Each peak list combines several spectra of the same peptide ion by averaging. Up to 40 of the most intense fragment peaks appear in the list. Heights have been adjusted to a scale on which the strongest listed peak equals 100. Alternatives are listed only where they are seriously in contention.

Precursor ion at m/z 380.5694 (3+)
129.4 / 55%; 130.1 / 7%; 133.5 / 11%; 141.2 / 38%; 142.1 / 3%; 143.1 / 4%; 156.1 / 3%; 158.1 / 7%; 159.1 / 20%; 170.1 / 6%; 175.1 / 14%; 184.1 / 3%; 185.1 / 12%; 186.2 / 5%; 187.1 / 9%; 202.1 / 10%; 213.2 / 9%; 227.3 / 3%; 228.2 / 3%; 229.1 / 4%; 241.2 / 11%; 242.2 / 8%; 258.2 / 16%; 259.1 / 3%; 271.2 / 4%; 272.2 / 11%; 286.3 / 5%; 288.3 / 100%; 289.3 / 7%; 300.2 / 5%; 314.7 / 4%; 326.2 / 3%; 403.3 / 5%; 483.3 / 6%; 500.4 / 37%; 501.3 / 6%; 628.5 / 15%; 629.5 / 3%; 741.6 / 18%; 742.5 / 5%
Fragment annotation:
158.1 → y1-17
159.1 → imm W
175.1 → y1
202.1 → y3(2+)
271.2 → y2-17
272.2 → a2
288.3 → y2
300.2 → b2
314.7 → y5(2+)
403.3 → y3
500.4 → y4
501.3 → y4 iso1
628.5 → y5
629.5 → y5 iso1
741.6 → y6
742.5 → y6 iso1
Assignment: LWVLKPDLR
Match confidence: near certain, 99%
Other possibilities: n/a
Molecular formula: C55H90N14O12 | Calculated monoisotopic mass: 1138.6863 Da | Matched intensity: 53%

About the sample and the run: Biological source: Zea mays. Precursors were fragmented using HCD. MS2 resolution: low (0.5 m/z tolerance).